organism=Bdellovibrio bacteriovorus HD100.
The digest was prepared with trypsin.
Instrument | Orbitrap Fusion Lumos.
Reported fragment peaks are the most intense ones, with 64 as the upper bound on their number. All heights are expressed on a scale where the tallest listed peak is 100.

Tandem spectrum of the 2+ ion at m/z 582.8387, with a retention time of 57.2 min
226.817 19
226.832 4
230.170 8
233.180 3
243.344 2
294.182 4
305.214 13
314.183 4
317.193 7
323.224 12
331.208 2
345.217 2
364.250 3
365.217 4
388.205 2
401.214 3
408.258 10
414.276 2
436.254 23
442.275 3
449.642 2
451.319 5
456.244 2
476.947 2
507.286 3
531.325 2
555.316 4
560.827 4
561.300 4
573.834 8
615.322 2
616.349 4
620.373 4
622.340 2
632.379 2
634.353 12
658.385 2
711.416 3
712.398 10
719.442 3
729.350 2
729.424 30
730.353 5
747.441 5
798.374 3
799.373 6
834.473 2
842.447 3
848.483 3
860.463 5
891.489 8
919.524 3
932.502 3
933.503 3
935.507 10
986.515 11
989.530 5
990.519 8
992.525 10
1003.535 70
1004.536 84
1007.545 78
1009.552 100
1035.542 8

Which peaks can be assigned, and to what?
ion	m/z
cleaved tag	305.214
y3-NH3	314.183
y3	331.208
y7²⁺	365.217
y4-NH3	401.214
a1	408.258
b1	436.254
y5	531.325
p-H2O²⁺	573.834
b3-H2O	616.349
y6	632.379
b3	634.353
y7-H2O	711.416
y7-NH3	712.398
a4	719.442
y7	729.424
b4	747.441
b5	834.473
b6	891.489

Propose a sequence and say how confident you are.
  [TMTpro]-MPTISGVR [0.99]

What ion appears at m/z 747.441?
You are looking at b4 at m/z 747.441, which corresponds to the first 4 residues (MPTI), charge 1+.

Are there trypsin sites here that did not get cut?
The peptide contains none.